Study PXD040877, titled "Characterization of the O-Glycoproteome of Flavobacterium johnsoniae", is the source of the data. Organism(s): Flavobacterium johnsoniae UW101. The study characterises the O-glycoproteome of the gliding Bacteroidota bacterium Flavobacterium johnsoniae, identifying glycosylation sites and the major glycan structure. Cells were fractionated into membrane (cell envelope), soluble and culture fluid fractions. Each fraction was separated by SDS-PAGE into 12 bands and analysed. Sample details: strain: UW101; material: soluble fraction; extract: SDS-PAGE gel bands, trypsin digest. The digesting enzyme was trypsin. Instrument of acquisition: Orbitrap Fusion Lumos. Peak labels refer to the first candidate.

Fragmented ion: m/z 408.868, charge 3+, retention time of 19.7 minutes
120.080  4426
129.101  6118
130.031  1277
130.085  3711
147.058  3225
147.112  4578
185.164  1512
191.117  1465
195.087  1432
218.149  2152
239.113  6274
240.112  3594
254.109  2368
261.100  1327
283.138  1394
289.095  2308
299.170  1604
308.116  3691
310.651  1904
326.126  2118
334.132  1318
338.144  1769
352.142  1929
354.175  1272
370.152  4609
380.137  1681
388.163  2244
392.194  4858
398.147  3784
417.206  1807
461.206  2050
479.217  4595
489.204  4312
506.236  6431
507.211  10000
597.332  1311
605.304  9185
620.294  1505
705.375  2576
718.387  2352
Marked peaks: 507.211 (b(4)), 605.304 (y(5)), 506.236 (y(4)), 239.113 (b(2)), 129.101 (y(1)-H2O), 392.194 (y(3)), 370.152 (b(3)), 479.217 (a(4)), 147.112 (y(1)), 489.204 (b(4)-H2O), 130.085 (y(1)-NH3), 254.109 (b(4)²⁺), 718.387 (y(6)), 289.095 (int(NC[Propionamide])), 388.163 (int(VNC[Propionamide])), 218.149 (y(2)), 352.142 (b(3)-H2O), 310.651 (b(5)²⁺), 417.206 (b(7)²⁺), 620.294 (b(5)), 261.100 (int(NC[Propionamide]-CO))
Top candidate: HTMHIVNC[Propionamide]AK (90%)
PTMs: propionamide on C8; Species: Flavobacterium johnsoniae; Order not fixed by the main ion series: H1-T2